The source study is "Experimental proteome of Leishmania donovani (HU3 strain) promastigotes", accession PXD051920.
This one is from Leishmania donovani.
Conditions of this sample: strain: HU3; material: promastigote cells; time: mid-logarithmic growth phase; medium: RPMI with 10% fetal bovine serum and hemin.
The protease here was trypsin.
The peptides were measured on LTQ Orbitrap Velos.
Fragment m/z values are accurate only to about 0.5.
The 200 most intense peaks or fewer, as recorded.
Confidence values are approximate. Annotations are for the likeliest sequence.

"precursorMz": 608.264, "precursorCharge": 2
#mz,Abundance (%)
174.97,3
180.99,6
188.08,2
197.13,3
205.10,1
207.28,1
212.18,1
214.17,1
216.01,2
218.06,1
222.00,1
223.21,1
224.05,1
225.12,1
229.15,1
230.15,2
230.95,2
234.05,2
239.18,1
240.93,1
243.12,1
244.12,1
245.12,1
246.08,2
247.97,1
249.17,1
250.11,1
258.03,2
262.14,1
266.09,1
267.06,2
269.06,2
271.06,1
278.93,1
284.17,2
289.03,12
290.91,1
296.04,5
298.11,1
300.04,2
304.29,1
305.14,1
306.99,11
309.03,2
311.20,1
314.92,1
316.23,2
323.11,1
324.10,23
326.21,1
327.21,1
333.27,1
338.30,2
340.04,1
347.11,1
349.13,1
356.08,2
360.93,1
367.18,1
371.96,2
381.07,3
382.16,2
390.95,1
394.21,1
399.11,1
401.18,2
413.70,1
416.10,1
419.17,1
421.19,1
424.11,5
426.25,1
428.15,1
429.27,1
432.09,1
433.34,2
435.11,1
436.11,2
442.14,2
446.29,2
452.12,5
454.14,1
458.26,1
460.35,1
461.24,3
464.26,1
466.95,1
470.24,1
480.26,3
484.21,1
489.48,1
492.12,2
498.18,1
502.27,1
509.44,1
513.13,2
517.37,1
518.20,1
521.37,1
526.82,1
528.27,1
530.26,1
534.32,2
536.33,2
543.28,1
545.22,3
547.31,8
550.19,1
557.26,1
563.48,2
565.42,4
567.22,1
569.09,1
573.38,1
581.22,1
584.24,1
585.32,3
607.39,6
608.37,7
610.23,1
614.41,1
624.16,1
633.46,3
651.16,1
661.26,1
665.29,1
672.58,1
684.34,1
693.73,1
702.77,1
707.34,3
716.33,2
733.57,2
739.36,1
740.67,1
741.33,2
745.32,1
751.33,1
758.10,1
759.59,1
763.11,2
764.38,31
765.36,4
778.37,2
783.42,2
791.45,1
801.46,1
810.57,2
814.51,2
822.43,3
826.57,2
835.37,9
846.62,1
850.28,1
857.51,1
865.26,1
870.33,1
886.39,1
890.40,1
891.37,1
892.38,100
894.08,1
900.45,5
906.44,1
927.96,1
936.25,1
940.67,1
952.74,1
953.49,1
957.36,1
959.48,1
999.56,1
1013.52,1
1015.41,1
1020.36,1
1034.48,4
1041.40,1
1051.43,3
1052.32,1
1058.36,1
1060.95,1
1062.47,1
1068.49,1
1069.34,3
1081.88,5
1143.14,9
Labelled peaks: 246.08 is y2+; 547.31 is y5+; 707.34 is y6+; 764.38 is y7+; 835.37 is y8+; 892.38 is y9+; 324.10 is b2+; 381.07 is b3+; 452.12 is b4+; 1069.34 is b10+; 1034.48 is y10-H2O+; 306.99 is b2-NH3+; 1051.43 is b10-H2O+; 296.04 is a2+; 424.11 is a4+; 765.36 is y7+ isotope; 1052.32 is b10-H2O+ isotope
Best candidate: YC(cam)GAGC(cam)TQ(deam)AVK
Match confidence: 95%
Also possible: none
Elemental formula: C49H78N14O18S2
Calculated monoisotopic mass: 1214.5060 Da
Matched intensity: 48%
Backbone bonds with an ion: 7 of 10
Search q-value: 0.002
Observed mass: 1214.513 Da